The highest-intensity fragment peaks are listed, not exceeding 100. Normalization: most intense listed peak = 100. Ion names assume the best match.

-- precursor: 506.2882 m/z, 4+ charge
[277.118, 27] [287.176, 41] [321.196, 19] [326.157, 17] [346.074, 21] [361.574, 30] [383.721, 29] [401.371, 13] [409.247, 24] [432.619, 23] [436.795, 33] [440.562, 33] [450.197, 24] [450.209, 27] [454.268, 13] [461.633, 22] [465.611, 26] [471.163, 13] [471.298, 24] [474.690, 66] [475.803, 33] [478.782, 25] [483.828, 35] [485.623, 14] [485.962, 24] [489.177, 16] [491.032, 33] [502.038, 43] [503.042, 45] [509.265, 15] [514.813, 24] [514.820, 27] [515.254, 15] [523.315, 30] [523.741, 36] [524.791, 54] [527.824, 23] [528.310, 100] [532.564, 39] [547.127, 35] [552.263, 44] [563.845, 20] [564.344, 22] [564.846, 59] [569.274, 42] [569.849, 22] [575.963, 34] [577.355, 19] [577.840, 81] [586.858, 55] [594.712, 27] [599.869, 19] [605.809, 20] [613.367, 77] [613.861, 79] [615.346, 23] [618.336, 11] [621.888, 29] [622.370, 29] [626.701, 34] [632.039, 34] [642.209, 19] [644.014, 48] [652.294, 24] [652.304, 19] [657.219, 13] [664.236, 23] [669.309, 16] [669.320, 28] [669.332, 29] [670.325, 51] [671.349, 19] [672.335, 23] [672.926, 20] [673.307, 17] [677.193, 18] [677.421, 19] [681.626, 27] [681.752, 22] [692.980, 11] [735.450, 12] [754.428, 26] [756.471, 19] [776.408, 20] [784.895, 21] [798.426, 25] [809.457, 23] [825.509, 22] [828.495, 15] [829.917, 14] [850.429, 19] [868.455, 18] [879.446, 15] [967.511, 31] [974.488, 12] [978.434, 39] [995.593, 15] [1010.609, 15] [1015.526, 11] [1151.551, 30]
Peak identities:
669.320 → y5
868.455 → y7
967.511 → y8
754.428 → y13 2+
478.782 → b9 2+
528.310 → b10 2+
577.840 → b11 2+
613.367 → b12 2+
409.247 → b12 3+
677.421 → b13 2+
485.623 → b14 3+
450.197 → y3-NH3
652.294 → y5-NH3
326.157 → y5-H2O 2+
850.429 → y7-H2O
524.791 → y9-H2O 2+
502.038 → parent-NH3 4+
485.962 → b14 3+ iso1
Proposed sequence: GGFRPSRVVVVAKTTRYE
Probability correct: 90%
Modifications: none; Theoretical neutral mass: 2021.1170 Da; Precursor mass error: +3.3 ppm; Backbone bonds with an ion: 7 of 17; Protein match: NAD kinase 2, mitochondrial (Nadk2, Q8C5H8); Location: 52-69; Species: Mus musculus; Measured neutral mass: 2021.124 Da; Stretches of unproven order: G1-P5, S6-V9, T15-E18

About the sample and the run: The specimen is from Mus musculus. The sample: material: liver; extract: endogenous peptide extract. The peptides were measured without protease digestion. Mass spectrometer used: timsTOF HT.